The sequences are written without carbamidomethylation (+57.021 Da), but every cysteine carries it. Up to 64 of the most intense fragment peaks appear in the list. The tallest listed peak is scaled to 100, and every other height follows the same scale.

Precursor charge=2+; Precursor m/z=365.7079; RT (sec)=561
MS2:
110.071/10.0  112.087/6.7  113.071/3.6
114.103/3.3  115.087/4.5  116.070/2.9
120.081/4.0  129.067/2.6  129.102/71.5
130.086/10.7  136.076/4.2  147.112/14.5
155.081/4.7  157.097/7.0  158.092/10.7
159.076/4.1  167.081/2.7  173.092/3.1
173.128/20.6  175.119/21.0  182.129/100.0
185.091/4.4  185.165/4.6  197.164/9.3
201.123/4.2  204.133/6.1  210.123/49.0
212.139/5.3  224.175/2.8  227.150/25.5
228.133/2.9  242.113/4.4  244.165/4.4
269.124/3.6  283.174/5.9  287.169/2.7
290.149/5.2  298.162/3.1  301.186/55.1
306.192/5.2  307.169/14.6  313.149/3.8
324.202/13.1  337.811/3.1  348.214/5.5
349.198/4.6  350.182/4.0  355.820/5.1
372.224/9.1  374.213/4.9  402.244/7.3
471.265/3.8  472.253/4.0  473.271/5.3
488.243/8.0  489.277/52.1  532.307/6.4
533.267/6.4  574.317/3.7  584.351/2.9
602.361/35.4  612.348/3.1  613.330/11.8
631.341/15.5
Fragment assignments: y1 +K = 147.112, y2 +G = 204.133, y3 +P = 301.186, y4 +A = 372.224, y5 +T = 473.271, y6 +T = 574.317, y7 +G = 631.341, b2 +VG = 157.097, y1-NH3 = 130.086, y3-H2O = 283.174, y5-H2O²⁺ = 228.133, y7-H2O = 613.330, y7-H2O²⁺ = 307.169, a2 = 129.102
Proposed peptides:
  VGTTAPGK - very strong
Elemental formula: C31H55N9O11
Share of listed intensity explained: 31%
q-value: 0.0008
Neutral mass: 729.401 Da
Order not fixed by the main ion series: none

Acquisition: enzyme=trypsin. Setup: Q Exactive, HCD.